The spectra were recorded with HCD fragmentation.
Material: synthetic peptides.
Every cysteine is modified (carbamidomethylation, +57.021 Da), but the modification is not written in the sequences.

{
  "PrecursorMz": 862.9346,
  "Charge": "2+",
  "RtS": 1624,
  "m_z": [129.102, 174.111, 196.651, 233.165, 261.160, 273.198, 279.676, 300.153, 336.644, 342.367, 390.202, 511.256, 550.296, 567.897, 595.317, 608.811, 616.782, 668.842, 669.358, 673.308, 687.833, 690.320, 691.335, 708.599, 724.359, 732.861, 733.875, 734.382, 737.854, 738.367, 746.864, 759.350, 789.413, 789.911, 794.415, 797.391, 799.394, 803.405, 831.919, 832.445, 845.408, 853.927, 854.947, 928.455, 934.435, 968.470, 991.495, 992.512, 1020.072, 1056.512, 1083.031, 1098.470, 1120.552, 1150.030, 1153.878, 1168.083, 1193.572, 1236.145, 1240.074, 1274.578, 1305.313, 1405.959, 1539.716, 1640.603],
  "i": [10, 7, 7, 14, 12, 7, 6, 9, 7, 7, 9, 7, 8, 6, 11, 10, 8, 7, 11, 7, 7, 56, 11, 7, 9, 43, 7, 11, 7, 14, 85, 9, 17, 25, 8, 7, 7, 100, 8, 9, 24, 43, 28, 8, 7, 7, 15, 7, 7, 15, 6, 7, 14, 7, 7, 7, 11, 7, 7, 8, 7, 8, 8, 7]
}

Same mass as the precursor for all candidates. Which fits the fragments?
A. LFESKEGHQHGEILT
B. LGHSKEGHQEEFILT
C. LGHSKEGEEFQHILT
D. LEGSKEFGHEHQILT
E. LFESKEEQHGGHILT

Candidate A. Looking at matched b and y ions, we get 13 for A, 4 for B, 3 for C, 4 for D and 9 for E.

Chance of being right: 99%
Peak annotations:
m/z 233.165: a2
m/z 261.160: b2
m/z 390.202: b3
m/z 669.358: y6
m/z 690.320: b12++
m/z 732.861: y13++
m/z 734.382: b6
m/z 737.854: b13-H2O++
m/z 746.864: b13++
m/z 797.391: y14-H2O++
m/z 803.405: b14++
m/z 853.927: p-H2O++
m/z 928.455: b8
m/z 991.495: y9
m/z 1056.512: b9
m/z 1120.552: y10
m/z 1193.572: b10